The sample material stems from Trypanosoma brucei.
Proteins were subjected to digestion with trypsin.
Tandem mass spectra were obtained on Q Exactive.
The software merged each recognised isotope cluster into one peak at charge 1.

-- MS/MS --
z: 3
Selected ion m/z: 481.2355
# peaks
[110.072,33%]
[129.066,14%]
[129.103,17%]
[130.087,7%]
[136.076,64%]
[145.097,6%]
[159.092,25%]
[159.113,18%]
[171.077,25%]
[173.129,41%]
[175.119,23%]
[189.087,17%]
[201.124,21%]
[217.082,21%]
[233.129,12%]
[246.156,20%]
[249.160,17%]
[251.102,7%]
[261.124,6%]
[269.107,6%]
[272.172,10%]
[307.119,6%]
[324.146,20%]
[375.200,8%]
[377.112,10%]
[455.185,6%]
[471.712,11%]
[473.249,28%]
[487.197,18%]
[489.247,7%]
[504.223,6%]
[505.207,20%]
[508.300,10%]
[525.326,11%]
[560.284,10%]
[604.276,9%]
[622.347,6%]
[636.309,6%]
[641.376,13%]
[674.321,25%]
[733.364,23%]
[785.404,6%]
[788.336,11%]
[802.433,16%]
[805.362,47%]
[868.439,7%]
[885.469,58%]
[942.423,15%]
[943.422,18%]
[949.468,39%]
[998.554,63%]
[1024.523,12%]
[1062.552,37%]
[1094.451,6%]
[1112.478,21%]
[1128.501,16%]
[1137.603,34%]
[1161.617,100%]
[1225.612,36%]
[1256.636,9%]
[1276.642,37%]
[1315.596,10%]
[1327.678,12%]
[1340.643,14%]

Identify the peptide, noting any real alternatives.
  TDYIM[Oxidation]YNPRPR - 99%

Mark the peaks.
imm(Y)	136.076
y_1	175.119
a_2	189.087
b_2	217.082
y_2	272.172
y_4-NH3	508.300
y_4	525.326
y_5-NH3	622.347
y_6-NH3	785.404
y_6	802.433
y_7-CH4SO	885.469
y_7	949.468
y_8-CH4SO	998.554
y_8	1062.552
y_9-CH4SO	1161.617
y_9	1225.612
y_10-CH4SO	1276.642
y_10	1340.643

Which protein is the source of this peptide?
ATP-dependent 6-phosphofructokinase (pfk, O15648), residues 56 to 66.

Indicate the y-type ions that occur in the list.
y1, y2, y4, y6, y7, y8, y9 and y10.

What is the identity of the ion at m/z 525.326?
m/z 525.326, ion y_4, the last 4 residues (PRPR), charge 1+.

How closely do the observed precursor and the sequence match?
Calculated m/z: 481.2346; error: +1.9 ppm.